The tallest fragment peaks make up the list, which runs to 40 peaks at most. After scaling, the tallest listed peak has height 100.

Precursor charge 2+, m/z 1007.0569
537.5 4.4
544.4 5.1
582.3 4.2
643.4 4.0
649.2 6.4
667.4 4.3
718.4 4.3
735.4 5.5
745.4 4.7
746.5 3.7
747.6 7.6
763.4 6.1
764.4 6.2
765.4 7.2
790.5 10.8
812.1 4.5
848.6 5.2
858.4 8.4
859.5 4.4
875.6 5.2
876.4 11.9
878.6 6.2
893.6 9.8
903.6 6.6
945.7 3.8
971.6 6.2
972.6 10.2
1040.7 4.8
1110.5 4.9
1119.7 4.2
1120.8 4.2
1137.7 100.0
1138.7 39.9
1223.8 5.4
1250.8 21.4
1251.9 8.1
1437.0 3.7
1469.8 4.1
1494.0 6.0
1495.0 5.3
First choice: GGLYEGWLPHLFVGNLLK - almost certain, 99%
Precursor error: +5.4 ppm
Share of listed intensity explained: 77%
Bond coverage: 10 of 17
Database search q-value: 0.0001
Explained peaks:
y5 544.4
y6 643.4
b7-H2O 745.4
y13++ 747.6
b7 763.4
y7 790.5
a8 848.6
b8-H2O 858.4
b8-H2O M+1 859.5
b8 876.4
y15++ 893.6
y8 903.6
y9 1040.7
b10 1110.5
y10-H2O 1119.7
y10 1137.7
y10 M+1 1138.7
b11 1223.8
y11 1250.8
y11 M+1 1251.9
y12 1437.0
b13 1469.8
y13 1494.0
y13 M+1 1495.0

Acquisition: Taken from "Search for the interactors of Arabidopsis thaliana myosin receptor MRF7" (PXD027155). Organism of origin: Arabidopsis thaliana. Two-week-old whole seedlings; GFP-Trap_A co-immunoprecipitation; short SDS-PAGE clean-up, 1 cm gel lane excised, trypsin digest; LC-MS/MS on LTQ Orbitrap Velos; Proteome Discoverer 1.4 SEQUEST search. Sample details: strain: Col-0; material: whole seedlings; genotype: overexpression of GFP-ΔMRF7 (lacking DUF593); treatment: GFP-Trap pull-down; time: 2 weeks; medium: half-strength MS agar; extract: GFP-Trap co-immunoprecipitate, in-gel trypsin digest. The proteins had been digested by trypsin. Acquired on LTQ Orbitrap Velos with CID. Fragment tolerance: 0.5 m/z.